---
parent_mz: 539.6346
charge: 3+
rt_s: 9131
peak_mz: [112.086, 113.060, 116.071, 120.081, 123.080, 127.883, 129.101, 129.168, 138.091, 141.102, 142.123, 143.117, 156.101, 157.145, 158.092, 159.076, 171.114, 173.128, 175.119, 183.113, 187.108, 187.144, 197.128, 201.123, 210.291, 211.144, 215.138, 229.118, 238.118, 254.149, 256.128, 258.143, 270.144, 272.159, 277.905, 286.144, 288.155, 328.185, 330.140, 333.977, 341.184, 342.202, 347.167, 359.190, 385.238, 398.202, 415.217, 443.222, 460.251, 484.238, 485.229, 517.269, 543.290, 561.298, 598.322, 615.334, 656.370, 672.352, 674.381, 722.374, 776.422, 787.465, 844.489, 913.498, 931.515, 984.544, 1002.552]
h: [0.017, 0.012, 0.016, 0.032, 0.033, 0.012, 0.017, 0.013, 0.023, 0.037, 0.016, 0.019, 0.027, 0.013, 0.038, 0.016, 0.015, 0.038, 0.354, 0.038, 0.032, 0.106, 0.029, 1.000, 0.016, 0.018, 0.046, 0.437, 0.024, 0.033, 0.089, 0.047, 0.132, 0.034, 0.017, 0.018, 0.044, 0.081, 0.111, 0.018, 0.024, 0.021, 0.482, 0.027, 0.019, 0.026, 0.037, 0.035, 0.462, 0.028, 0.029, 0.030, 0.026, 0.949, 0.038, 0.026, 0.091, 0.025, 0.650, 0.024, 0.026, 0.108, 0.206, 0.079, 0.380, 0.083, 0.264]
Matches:
#1 DLVSSLASGLLTIGDR (confidence 0.99)
Modifications: none | Calculated monoisotopic mass: 1615.8781 Da | Error: +2.4 ppm | Protein: ATP citrate synthase (MEDL_46335, A0A8S3TIU1) | Location: 995-1010 | Species: Mytilus edulis | Measured neutral mass: 1615.882 Da
Matched peaks: 112.086 [R-NH3 immonium], 143.117 [int. GL-CO], 158.092 [y1-NH3], 159.076 [int. AS], 171.114 [int. GL], 175.119 [y1], 187.108 [int. VS], 187.144 [int. LT-CO], 197.128 [int. LT-H2O], 201.123 [a2], 215.138 [int. LT], 229.118 [b2], 254.149 [int. SLA-H2O], 258.143 [int. SGL], 270.144 [int. SSL-H2O], 272.159 [int. SLA], 288.155 [int. SSL], 328.185 [b3], 330.140 [y3-NH3], 347.167 [y3], 359.190 [int. SSLA], 415.217 [b4], 443.222 [y4-NH3], 460.251 [y4], 484.238 [b5-H2O], 543.290 [y5-H2O], 561.298 [y5], 615.334 [b6], 656.370 [y6-H2O], 674.381 [y6], 787.465 [y7], 844.489 [y8], 931.515 [y9], 984.544 [y10-H2O], 1002.552 [y10]

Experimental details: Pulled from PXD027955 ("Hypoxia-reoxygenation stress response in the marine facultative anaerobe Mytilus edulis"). In terms of species, the sample is from Mytilus edulis. Digestive gland mitochondria; Pro-Q Diamond phosphoprotein enrichment; short SDS-PAGE, in-gel reduction, alkylation, trypsin digestion, StageTip cleanup; nano-LC reversed phase ESI-MS/MS on Q Exactive Plus, label-free. Conditions of this sample: material: digestive gland mitochondria; extract: phosphoprotein enrichment; treatment: normoxic control. Enzyme used for proteolysis: trypsin.